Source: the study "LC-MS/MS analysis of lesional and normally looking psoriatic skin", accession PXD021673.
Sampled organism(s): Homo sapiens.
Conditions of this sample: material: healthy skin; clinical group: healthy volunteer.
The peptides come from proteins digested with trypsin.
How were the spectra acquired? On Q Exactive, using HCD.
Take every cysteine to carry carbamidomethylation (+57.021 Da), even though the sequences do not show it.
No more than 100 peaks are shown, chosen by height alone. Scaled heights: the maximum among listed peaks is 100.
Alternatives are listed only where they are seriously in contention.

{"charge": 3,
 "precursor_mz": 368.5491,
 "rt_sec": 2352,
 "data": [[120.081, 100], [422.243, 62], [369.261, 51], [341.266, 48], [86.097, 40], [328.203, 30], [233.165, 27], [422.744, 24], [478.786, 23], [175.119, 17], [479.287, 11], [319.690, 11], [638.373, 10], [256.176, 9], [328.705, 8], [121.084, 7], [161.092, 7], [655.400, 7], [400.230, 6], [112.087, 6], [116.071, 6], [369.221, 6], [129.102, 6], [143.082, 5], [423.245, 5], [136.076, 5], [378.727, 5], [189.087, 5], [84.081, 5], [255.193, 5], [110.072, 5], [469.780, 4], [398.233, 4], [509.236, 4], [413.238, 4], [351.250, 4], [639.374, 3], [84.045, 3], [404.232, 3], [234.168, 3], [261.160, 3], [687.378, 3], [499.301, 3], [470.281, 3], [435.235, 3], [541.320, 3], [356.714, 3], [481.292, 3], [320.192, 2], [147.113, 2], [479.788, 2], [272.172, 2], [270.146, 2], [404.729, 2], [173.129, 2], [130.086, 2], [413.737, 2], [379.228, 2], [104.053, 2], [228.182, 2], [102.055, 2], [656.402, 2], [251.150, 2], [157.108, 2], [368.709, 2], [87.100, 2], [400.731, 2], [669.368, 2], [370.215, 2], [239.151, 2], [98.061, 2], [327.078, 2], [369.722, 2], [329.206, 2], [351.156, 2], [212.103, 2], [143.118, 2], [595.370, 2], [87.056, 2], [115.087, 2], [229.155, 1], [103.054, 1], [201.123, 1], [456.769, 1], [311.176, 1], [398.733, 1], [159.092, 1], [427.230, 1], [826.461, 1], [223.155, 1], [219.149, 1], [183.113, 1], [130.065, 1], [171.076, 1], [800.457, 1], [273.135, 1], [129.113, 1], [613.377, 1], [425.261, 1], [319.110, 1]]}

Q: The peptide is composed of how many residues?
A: The peptide has 9 residues.

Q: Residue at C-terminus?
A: Arginine, i.e. R.

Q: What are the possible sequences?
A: FLSTPNLRR
Estimated confidence: 99%

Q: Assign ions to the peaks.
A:
ion	m/z
y1	175.119
y5	655.400
y5 2+	328.203
y6 2+	378.727
y7 2+	422.243
y8 2+	478.786
b2	261.160
y1-H2O	157.108
y4-NH3	541.320
y5-NH3	638.373
y5-NH3 2+	319.690
y6-NH3 2+	370.215
y7-H2O 2+	413.238
y8-H2O 2+	469.780
a2	233.165
ST-CO internal	161.092
ST-H2O internal	171.076
LS-CO internal	173.129
LS-H2O internal	183.113
ST internal	189.087
LS internal	201.123
PN internal	212.103
PNLR internal	481.292
L/I immonium	86.097
N immonium	87.056
R-NH3 immonium	112.087
F immonium	120.081
R immonium	129.113
L/I immonium isotope	87.100
F immonium isotope	121.084
a2 isotope	234.168
y5-NH3 2+ isotope	320.192
y5 2+ isotope	328.705
y5 2+ 2nd isotope	329.206
y6 2+ isotope	379.228
y7-H2O 2+ isotope	413.737
y7 2+ isotope	422.744
y7 2+ 2nd isotope	423.245
y8-H2O 2+ isotope	470.281
y8 2+ isotope	479.287
y8 2+ 2nd isotope	479.788
y5-NH3 isotope	639.374
y5 isotope	656.402

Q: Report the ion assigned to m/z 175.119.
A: It is y1 at m/z 175.119: the last residue (R), charge 1+.

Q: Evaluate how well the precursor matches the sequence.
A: +0.7 ppm, based on a calculated m/z of 368.5489.

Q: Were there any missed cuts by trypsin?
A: Yes: after R8 (1 in all).

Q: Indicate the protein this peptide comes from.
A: Collagen alpha-6(VI) chain (COL6A6, A6NMZ7), residues 2073 to 2081.